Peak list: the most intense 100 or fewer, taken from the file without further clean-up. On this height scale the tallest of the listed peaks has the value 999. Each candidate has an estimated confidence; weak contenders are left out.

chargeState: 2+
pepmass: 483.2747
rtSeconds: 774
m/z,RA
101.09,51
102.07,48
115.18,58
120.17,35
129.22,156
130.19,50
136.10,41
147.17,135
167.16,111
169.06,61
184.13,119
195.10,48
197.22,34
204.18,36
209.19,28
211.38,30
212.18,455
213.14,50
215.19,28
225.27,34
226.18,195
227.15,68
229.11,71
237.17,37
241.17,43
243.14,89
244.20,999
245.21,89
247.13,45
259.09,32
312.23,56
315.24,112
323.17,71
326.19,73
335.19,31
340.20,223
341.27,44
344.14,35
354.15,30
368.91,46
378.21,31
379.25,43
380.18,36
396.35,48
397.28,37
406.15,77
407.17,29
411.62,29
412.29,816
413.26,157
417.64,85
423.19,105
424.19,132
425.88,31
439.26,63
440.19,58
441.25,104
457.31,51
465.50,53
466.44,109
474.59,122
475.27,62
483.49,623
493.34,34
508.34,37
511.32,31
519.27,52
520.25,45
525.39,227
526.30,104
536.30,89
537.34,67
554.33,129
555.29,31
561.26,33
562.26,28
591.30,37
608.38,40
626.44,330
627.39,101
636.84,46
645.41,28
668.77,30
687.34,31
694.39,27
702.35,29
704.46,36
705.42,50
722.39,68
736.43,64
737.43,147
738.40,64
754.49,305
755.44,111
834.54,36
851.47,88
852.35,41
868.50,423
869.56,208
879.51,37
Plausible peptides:
1) PNQTLPAPK (almost certain)
Monoisotopic mass: 964.5342 Da
Matched intensity: 66%
Bond coverage: 8 of 8
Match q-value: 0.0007
Protein match: Myotilin (MYOT, Q9UBF9)
Protein positions: 444-452
Protein's organism: Homo sapiens
Annotation: 147.17 y1 +K, 244.20 y2 +P, 315.24 y3 +A, 412.29 y4 +P, 525.39 y5 +L, 626.44 y6 +T, 754.49 y7 +Q, 868.50 y8 +N, 212.18 b2 +PN, 340.20 b3 +Q, 441.25 b4 +T, 554.33 b5 +L, 722.39 b7 +PA, 129.22 y1-H2O, 226.18 y2-H2O, 508.34 y5-NH3, 608.38 y6-H2O, 736.43 y7-H2O, 737.43 y7-NH3, 851.47 y8-NH3, 195.10 b2-NH3, 323.17 b3-NH3, 423.19 b4-H2O, 424.19 b4-NH3, 536.30 b5-H2O, 704.46 b7-H2O, 705.42 b7-NH3, 184.13 a2, 312.23 a3, 474.59 parent-H2O²⁺, 413.26 y4 M+1, 526.30 y5 M+1, 555.29 b5 M+1, 627.39 y6 M+1, 738.40 y7-NH3 M+1, 755.44 y7 M+1, 852.35 y8-NH3 M+1, 869.56 y8 M+1

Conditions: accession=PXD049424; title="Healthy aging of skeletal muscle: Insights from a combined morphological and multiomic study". The sample material stems from Homo sapiens. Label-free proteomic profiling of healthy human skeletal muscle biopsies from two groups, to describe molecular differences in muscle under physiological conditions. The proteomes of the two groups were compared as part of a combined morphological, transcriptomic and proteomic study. Experimental condition: material: skeletal muscle biopsy; clinical group: healthy (no neuromuscular disorder); extract: whole tissue protein lysate, tryptic digest. Digestion protease: trypsin. Spectra from Orbitrap Fusion Lumos, fragmentation method HCD. The fragment scans are low resolution (about ±0.5 m/z).